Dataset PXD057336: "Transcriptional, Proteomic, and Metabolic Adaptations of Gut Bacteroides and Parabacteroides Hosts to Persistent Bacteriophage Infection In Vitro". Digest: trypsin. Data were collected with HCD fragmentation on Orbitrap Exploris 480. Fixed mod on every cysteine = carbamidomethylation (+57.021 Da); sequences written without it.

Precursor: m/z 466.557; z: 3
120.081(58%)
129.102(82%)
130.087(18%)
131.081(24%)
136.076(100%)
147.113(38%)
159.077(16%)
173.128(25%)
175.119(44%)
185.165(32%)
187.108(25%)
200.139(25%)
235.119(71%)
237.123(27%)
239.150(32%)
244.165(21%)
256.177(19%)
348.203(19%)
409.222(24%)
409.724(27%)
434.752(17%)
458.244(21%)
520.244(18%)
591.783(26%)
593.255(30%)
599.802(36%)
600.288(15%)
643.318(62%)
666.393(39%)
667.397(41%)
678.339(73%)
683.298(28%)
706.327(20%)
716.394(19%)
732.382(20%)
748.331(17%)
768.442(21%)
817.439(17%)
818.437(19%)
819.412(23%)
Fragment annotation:
y1: 175.119
a2: 185.165
y10²⁺: 593.255
y6: 748.331
Assignment: VIADNHWSEGNR
Conf.: 0.75
Runners-up: -
Neutral mass: 1396.649 Da